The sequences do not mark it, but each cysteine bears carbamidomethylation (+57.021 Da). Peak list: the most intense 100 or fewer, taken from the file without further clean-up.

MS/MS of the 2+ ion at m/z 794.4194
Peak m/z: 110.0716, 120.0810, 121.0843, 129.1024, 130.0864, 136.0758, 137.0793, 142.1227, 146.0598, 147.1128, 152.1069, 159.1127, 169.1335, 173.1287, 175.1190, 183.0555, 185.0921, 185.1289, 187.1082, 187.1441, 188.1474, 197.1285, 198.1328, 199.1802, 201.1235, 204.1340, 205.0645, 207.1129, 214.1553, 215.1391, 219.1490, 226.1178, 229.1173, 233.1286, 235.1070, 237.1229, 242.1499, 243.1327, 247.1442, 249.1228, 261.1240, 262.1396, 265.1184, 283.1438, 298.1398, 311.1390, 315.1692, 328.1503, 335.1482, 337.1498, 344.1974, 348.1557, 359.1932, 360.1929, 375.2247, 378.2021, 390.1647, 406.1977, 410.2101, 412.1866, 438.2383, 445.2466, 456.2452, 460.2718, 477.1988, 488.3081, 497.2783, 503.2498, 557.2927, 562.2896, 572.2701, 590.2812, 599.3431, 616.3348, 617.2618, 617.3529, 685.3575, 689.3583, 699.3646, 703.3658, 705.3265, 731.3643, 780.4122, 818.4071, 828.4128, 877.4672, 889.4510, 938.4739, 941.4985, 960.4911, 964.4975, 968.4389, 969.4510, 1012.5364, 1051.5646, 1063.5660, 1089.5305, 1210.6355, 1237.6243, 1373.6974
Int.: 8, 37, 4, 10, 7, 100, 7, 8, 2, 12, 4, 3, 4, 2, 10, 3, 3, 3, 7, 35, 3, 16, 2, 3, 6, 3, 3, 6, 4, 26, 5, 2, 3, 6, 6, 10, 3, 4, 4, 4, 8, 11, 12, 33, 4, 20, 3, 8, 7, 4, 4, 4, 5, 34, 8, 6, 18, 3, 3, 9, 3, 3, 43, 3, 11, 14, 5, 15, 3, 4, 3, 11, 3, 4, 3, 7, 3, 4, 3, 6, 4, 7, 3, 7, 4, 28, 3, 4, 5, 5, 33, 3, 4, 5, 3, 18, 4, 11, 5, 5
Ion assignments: 147.1128 y1, 262.1396 y2, 375.2247 y3, 488.3081 y4, 617.3529 y5, 780.4122 y6, 877.4672 y7, 964.4975 y8, 1063.5660 y9, 1210.6355 y10, 1373.6974 y11, 215.1391 b2, 378.2021 b3, 129.1024 y1-H2O, 130.0864 y1-NH3, 599.3431 y5-H2O, 197.1285 b2-H2O, 360.1929 b3-H2O, 187.1441 a2, 159.1127 int VS-CO, 185.0921 int SP, 187.1082 int VS, 201.1235 int LD-CO, 219.1490 int FV-CO, 229.1173 int LD, 233.1286 int PY-CO, 237.1229 int TY-CO, 243.1327 int EL, 247.1442 int FV, 261.1240 int PY, 265.1184 int TY, 283.1438 int YF-CO, 311.1390 int YF, 348.1557 int SPY, 390.1647 int PYE, 406.1977 int YEL, 410.2101 int YFV, 412.1866 int TYF, 477.1988 int SPYE, 503.2498 int PYEL, 616.3348 int PYELL, 731.3643 int PYELLD, 120.0810 immonium F, 136.0758 immonium Y, 121.0843 immonium F isotope, 137.0793 immonium Y isotope, 188.1474 a2 isotope, 198.1328 b2-H2O isotope
Candidate: LTYFVSPYELLDK
Confidence: 99%
Other possibilities: none
Formula: C77H114N14O22
Share of listed intensity explained: 71%
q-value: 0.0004
Neutral mass: 1586.824 Da

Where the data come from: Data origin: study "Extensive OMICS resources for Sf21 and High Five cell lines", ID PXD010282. The study covers Spodoptera frugiperda and Trichoplusia ni. The sample: strain: Sf21; material: cells; extract: tryptic peptides, high pH reversed-phase prefractionated; method: MaxQuant Andromeda peak list, HCD FTMS. The digest was prepared with trypsin. Fragments with a clear isotope pattern were recalculated as singly charged ions.